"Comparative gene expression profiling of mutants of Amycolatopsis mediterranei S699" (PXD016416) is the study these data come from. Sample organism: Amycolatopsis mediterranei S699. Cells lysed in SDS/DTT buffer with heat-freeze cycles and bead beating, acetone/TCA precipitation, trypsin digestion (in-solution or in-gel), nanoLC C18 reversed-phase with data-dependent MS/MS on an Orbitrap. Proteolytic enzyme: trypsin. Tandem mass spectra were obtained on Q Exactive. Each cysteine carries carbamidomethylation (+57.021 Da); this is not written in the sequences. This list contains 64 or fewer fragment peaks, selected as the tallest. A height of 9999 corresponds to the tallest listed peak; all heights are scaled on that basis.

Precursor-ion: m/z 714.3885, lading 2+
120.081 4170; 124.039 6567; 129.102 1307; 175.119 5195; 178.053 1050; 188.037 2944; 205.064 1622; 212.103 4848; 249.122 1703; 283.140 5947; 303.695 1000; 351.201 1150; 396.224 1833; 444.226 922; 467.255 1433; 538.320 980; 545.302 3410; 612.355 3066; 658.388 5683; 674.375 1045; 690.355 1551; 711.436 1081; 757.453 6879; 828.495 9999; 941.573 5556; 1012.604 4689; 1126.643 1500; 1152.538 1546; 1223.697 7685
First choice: GM(+15.99)PNALAVLAVAER [0.99]
Mods: oxidation on M2; Theoretical neutral mass: 1426.7602 Da; Cleavages seen: 9 of 13; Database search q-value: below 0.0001; From protein: Fructose-1,6-bisphosphatase (glpX, A0A9R0UD66); Organism: Amycolatopsis mediterranei; Order not shown by the fragments: G1-M2, A10-E13
Identified fragments: 175.119 [y1], 205.064 [b2], 212.103 [int. PN], 283.140 [int. PNA], 396.224 [int. PNAL], 467.255 [int. PNALA], 545.302 [y5], 612.355 [y12^2], 658.388 [y6], 757.453 [y7], 828.495 [y8], 941.573 [y9], 1012.604 [y10], 1126.643 [y11], 1223.697 [y12]